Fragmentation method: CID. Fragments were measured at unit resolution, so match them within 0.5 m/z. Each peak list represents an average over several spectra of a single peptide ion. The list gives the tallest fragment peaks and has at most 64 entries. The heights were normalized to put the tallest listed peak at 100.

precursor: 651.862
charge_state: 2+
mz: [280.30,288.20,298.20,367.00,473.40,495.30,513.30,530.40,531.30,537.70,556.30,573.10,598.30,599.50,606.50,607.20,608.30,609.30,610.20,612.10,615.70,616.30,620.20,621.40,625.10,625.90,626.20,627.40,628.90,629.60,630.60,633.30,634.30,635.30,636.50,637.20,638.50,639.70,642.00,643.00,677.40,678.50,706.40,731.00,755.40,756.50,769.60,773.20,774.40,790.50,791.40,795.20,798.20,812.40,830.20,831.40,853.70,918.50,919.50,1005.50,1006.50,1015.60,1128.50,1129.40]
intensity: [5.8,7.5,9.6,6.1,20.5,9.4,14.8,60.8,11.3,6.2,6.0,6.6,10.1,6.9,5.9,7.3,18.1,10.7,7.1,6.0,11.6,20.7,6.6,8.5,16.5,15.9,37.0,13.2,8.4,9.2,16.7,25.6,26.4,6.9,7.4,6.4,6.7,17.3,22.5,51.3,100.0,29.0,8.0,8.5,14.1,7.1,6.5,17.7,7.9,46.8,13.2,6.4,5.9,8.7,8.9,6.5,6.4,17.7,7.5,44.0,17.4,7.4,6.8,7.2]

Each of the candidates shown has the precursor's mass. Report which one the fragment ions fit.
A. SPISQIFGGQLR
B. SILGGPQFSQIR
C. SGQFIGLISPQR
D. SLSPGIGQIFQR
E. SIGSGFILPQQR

Best fit: A
b and y ions matched: 15 for A, 5 for B, 2 for C, 7 for D and 2 for E.

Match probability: 99%
Fragment ions:
mz,ion
288.20,y2
473.40,y4
530.40,y5
677.40,y6
790.50,y7
918.50,y8
1005.50,y9
298.20,b3
513.30,b5
626.20,b6
1015.60,b10
1128.50,b11
280.30,b3-H2O
495.30,b5-H2O
755.40,b7-H2O
812.40,b8-H2O
608.30,b6-H2O or y11²⁺
643.00,prec-H2O²⁺
531.30,y5 iso1
678.50,y6 iso1
791.40,y7 iso1
919.50,y8 iso1
1006.50,y9 iso1